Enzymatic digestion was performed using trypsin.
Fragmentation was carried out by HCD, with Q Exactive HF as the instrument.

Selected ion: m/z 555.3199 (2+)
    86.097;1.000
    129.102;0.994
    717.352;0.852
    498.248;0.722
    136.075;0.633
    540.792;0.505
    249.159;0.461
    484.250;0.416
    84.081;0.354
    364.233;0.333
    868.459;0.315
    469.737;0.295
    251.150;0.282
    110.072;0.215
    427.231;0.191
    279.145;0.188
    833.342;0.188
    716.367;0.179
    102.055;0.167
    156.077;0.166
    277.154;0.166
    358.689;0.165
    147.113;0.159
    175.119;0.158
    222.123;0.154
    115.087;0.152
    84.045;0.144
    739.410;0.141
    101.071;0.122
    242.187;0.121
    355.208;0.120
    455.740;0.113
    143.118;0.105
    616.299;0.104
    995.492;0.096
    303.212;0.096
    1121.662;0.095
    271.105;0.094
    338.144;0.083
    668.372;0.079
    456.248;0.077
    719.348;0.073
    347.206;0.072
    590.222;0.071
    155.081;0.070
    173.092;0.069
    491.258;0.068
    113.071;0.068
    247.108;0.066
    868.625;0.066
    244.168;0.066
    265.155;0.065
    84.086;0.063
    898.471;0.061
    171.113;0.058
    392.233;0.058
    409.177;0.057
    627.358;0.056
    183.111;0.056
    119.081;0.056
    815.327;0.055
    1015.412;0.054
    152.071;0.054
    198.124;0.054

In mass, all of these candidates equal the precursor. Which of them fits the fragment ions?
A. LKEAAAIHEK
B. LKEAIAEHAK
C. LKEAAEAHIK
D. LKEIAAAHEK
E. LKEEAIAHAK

B

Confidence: 99%
Fragment assignments:
imm(E-H2O)	84.045
imm(K-NH3)	84.081
imm(L/I)	86.097
imm(E)	102.055
imm(H)	110.072
y1-H2O	129.102
y1	147.113
b2	242.187
int(AEH)	338.144
y3	355.208
y4	484.250
y6	668.372
y7	739.410
y8	868.459